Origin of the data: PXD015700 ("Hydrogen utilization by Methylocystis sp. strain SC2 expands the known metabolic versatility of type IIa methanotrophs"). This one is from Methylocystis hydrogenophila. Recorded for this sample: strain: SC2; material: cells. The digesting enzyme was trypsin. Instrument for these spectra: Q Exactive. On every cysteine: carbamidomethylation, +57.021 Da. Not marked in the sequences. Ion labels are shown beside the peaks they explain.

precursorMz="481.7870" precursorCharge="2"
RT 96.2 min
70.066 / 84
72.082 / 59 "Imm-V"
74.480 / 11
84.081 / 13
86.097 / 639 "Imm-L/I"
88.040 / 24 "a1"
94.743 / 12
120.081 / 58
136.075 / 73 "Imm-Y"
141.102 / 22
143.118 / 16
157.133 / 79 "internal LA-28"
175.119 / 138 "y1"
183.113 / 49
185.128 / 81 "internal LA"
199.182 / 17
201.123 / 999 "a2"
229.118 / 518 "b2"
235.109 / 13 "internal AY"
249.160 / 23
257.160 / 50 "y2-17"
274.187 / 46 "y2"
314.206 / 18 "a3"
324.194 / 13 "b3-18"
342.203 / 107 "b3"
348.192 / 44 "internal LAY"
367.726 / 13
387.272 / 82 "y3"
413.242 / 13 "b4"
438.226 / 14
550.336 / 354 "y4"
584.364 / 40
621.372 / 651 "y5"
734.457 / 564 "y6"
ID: DLLAYLVR, 99%
PTMs: none | Chemical formula: C45H75N11O12 | Intensity explained: 92% | Bond coverage: 6 of 7